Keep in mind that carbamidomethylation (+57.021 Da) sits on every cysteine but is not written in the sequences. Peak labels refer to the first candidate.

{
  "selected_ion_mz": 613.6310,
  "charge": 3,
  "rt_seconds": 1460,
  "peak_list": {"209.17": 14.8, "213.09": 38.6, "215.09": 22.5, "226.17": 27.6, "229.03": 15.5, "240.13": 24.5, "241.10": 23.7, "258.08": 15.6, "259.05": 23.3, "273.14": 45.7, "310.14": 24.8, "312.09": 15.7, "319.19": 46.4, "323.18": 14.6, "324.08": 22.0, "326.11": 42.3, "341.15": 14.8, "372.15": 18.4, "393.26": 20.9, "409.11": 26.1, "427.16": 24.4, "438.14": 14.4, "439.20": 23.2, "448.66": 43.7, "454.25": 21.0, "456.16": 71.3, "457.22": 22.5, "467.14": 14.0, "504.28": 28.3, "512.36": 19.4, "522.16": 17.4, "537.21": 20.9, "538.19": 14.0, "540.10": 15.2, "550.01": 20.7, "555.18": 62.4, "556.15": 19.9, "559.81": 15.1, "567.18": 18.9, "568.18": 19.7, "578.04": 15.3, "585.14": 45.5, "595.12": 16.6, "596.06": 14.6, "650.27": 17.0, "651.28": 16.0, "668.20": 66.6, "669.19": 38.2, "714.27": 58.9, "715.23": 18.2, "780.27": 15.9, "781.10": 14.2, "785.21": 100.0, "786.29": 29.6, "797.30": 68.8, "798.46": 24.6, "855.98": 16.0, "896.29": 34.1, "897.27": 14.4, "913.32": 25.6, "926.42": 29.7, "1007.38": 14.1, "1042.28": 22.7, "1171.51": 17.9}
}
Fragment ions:
| m/z | ion |
|---|---|
| 319.19 | y3 |
| 456.16 | y4 |
| 585.14 | y5 |
| 714.27 | y6 |
| 785.21 | y7 |
| 393.26 | y7 2+ |
| 913.32 | y8 |
| 1042.28 | y9 |
| 522.16 | y9 2+ |
| 1171.51 | y10 |
| 855.98 | y15 2+ |
| 226.17 | b2 |
| 341.15 | b3 |
| 454.25 | b4 |
| 555.18 | b5 |
| 668.20 | b6 |
| 797.30 | b7 |
| 926.42 | b8 |
| 438.14 | y4-H2O |
| 439.20 | y4-NH3 |
| 567.18 | y5-H2O |
| 568.18 | y5-NH3 |
| 323.18 | b3-H2O |
| 324.08 | b3-NH3 |
| 537.21 | b5-H2O |
| 650.27 | b6-H2O |
| 780.27 | b7-NH3 or b14-H2O 2+ |
| 556.15 | b5 isotope |
| 669.19 | b6 isotope |
| 715.23 | y6 isotope |
| 786.29 | y7 isotope |
| 798.46 | b7 isotope |
Match: KPDLTLEEQAEEHGDK, secure, 99%
PTMs: none
Chemical formula: C77H123N21O31
Calculated monoisotopic mass: 1837.8694 Da
Precursor error: +1.0 ppm
Share of listed intensity explained: 59%
Bonds covered: 13 of 15
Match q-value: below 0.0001
Neutral mass: 1837.871 Da
Order not shown by the fragments: G14-K16

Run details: Sample species: Bacillus subtilis subsp. subtilis NCIB 3610 = ATCC 6051 = DSM 10. Proteolysis was carried out with trypsin. The experiment used HCD for fragmentation. The fragment scans are low resolution (about ±0.5 m/z).